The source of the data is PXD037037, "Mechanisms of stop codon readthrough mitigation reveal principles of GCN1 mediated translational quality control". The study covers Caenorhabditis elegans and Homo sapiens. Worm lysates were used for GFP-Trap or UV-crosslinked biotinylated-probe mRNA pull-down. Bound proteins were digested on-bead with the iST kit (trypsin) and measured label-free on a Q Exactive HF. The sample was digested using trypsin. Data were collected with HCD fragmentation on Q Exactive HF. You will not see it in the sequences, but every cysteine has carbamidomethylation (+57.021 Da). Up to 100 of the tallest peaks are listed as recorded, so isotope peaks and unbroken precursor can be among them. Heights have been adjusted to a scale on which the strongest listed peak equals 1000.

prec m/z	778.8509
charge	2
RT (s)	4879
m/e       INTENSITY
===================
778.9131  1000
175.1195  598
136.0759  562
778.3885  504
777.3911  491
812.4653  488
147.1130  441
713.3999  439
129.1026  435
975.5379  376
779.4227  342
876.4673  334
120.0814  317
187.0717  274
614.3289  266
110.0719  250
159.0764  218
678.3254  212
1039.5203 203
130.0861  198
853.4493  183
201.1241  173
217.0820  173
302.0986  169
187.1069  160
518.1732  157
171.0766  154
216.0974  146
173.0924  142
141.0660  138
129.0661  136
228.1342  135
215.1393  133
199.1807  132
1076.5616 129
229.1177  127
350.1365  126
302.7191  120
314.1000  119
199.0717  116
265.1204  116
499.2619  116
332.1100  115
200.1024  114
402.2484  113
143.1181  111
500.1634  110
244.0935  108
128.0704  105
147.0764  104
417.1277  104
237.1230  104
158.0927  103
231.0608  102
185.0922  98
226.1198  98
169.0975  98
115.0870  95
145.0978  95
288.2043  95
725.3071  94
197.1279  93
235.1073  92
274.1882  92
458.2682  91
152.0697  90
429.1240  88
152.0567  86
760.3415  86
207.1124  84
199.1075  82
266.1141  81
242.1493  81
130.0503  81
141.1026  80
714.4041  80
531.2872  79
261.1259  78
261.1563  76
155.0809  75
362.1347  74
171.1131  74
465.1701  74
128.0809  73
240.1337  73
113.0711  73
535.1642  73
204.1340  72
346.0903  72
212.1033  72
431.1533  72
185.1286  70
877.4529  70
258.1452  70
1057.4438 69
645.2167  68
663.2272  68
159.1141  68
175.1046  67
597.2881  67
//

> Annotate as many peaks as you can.
  136.0759 immonium Y
  158.0927 y1-NH3
  159.0764 a2
  175.1195 y1
  187.0717 b2
  288.2043 y2
  302.0986 b3
  314.1000 int DDT-H2O
  332.1100 int DDT
  346.0903 int DDD
  402.2484 y3
  417.1277 b4
  500.1634 b5-H2O
  518.1732 b5
  531.2872 y4
  614.3289 y5-CH4SO
  663.2272 b6-H2O
  678.3254 y5
  713.3999 y6-CH4SO
  714.4041 y6-CH4SO isotope
  812.4653 y7-CH4SO
  876.4673 y7
  1039.5203 y8

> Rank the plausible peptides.
ADDDTYVVM[+15.9949]ENLR [99%]